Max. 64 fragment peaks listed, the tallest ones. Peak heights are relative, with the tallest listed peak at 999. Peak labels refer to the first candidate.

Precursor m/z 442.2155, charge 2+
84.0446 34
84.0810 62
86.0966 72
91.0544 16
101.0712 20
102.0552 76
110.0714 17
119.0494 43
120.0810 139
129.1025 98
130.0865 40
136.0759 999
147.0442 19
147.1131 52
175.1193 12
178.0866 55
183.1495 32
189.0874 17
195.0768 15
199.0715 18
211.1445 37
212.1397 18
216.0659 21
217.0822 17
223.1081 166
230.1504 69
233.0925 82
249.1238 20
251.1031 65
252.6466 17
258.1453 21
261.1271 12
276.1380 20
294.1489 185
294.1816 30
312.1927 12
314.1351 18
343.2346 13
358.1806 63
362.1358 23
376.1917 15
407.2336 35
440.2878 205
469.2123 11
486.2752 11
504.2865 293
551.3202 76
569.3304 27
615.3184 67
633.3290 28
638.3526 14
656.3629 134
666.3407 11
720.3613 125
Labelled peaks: y1 +K = 147.11; y2 +M(ox) = 294.15; y3 +I = 407.23; y4 +P = 504.29; y4^2 = 252.65; y5 +E = 633.33; y6 +S = 720.36; b2 +YS = 251.10; y1-H2O = 129.10; y1-NH3 = 130.09; y2-CH4SO = 230.15; y2-H2O = 276.14; y3-CH4SO = 343.23; y4-CH4SO = 440.29; y4-H2O = 486.28; y5-CH4SO = 569.33; y5-H2O = 615.32; y6-CH4SO = 656.36; b2-H2O = 233.09; b3-H2O = 362.14; a2 = 223.11; int(PI-CO) = 183.15; int(SE-CO) = 189.09; int(SE-H2O) = 199.07; int(PI) = 211.14; int(SE) = 217.08; int(IM(ox)) = 261.13; int(SEP) = 314.14; int(PIM(ox)) = 358.18; Imm-E-H2O = 84.04; Imm-K-NH3 = 84.08; Imm-L/I = 86.10; Imm-E = 102.06; Imm-Y = 136.08
Ranking:
* YSEPIM(ox)K (prob. 99%)
Modifications: oxidation on M6
Molecular formula: C39H62N8O13S
Precursor error: +0.8 ppm
Matched intensity: 85%
Bonds covered: 6 of 6
Measured neutral mass: 882.416 Da
Residues the ladder does not order: none

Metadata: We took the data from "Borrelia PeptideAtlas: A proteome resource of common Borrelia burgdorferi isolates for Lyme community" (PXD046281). The sample was obtained from Borreliella burgdorferi. Experimental condition: run type: fraction series; strain: B31-5A4; extract: total proteome, high pH reversed-phase fractionation; fraction: fraction 9.